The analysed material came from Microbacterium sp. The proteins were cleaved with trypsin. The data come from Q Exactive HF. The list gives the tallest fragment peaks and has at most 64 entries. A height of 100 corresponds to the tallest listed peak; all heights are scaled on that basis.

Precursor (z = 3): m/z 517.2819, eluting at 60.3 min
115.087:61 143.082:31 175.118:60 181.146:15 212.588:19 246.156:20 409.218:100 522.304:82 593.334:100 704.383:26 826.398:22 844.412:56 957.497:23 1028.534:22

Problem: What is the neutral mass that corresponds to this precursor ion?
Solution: First m/z − 1.00728, then × 3: 1548.824 Da.

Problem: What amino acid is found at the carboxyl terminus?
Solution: R, that is, arginine.

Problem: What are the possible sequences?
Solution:
- AAELRDTSLAIYAR [very strong]

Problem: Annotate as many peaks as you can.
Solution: [(175.118, "y(1)+"), (246.156, "y(2)+"), (409.218, "y(3)+"), (522.304, "y(4)+"), (593.334, "y(5)+"), (704.383, "y(12)++"), (143.082, "b(2)+"), (844.412, "b(8)+"), (957.497, "b(9)+"), (1028.534, "b(10)+"), (826.398, "b(8)-H2O+"), (115.087, "a(2)+")]

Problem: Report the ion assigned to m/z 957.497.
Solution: The ion at m/z 957.497 is b(9)+, corresponding to the first 9 residues (AAELRDTSL), charge 1+.

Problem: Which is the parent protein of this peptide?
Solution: Phosphoribosylaminoimidazole-succinocarboxamide synthase (purC, A0A4Y4B7G7, Microbacterium maritypicum), residues 176 to 189 (not unique: other genes encoding it, 1).

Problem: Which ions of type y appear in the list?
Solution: y1, y2, y3, y4, y5 and y12.